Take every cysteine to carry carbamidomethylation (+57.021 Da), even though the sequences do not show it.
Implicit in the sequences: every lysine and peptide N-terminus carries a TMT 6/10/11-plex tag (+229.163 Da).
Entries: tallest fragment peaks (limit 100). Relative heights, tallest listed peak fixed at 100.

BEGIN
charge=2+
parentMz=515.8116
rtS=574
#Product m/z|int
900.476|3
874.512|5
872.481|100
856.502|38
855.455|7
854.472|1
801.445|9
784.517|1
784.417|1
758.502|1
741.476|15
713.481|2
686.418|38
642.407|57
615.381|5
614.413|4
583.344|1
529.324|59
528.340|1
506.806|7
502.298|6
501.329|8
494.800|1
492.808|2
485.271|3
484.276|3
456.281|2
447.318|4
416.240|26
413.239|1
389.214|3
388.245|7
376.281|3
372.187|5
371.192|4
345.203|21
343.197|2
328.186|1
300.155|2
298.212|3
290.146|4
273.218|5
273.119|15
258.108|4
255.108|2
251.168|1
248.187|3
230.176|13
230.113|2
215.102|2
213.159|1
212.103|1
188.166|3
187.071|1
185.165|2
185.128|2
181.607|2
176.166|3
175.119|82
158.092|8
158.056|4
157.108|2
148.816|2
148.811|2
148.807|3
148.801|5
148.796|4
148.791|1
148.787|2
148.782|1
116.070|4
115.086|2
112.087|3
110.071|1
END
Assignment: DAILVDR, 99%
Modifications: only the fixed ones | Formula: C42[13C]4H80N11[15N]O14 | Calculated monoisotopic mass: 1029.6021 Da | Bond coverage: 6 of 6 | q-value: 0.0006 | Organism: Escherichia coli | Measured neutral mass: 1029.609 Da | Order not shown by the fragments: none
Interpreted peaks: y1 175.119; y2 290.146; y3 389.214; y4 502.298; y5 615.381; y6 686.418; b1 345.203; b2 416.240; b3 529.324; b4 642.407; b5 741.476; b6 856.502; y1-H2O 157.108; y1-NH3 158.092; y2-NH3 273.119; y3-NH3 372.187; y4-NH3 485.271; a2 388.245; a3 501.329; a4 614.413; a5 713.481; precursor-H2O++ 506.806; int. AI 185.128; int. LV-CO 185.165; int. LV 213.159; int. VD 215.102; int. AIL 298.212; int. LVD 328.186; imm. R-NH3 112.087

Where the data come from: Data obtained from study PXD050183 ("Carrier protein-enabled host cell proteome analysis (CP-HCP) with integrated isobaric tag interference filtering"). The sample under study is from Escherichia coli. Sample details: strain: DH5-alpha; material: cell lysate digest; medium: LB broth. The enzyme used for digestion was trypsin. Peptides were fragmented with HCD and the spectra were recorded on Orbitrap Fusion.